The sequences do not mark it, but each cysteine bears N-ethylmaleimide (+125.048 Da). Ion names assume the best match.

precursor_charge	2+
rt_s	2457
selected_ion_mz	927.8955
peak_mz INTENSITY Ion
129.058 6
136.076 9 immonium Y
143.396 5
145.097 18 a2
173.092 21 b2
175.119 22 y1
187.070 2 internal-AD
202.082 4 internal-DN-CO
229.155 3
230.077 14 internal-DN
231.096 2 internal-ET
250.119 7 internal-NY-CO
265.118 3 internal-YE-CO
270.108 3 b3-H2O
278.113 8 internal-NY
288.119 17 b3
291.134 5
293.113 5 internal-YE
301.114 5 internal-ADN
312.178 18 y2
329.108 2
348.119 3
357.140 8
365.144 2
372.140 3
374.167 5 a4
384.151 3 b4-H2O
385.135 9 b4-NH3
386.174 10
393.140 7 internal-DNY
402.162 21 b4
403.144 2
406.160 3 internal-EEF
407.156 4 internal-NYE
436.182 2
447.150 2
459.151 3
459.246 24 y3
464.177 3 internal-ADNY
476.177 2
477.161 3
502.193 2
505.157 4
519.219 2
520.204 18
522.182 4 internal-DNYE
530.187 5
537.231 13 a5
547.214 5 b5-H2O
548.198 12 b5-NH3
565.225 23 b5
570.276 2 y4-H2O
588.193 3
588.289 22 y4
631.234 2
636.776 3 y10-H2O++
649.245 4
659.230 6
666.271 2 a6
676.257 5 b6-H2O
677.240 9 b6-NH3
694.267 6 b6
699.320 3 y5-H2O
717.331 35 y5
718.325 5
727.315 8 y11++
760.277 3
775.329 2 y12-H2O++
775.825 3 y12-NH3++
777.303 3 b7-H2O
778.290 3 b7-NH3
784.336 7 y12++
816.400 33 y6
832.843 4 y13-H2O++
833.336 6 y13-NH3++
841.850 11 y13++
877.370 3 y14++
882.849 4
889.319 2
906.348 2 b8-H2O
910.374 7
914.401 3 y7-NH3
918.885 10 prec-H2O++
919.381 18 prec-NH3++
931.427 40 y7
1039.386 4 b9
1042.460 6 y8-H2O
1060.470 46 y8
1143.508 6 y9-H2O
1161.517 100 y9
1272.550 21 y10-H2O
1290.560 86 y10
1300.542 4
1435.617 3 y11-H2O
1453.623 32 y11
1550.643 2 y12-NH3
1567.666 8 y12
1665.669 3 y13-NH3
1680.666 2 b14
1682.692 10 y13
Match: TADNYETEDVEEFHR
Match probability: 0.99
Chemical formula: C78H111N21O32; Share of listed intensity explained: 87%; Cleavages seen: 14 of 14; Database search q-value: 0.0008; Observed mass: 1853.776 Da

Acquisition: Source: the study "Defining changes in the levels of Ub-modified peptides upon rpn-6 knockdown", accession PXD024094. Sampled organism(s): Caenorhabditis elegans. Recorded for this sample: material: whole worms; genotype: wild type; time: day 5 of adulthood; extract: diGly (K-ε-GG) peptide enrichment; treatment: vector RNAi (control). The proteins had been digested by trypsin. The instrument was Q Exactive HF, and the fragmentation method was HCD.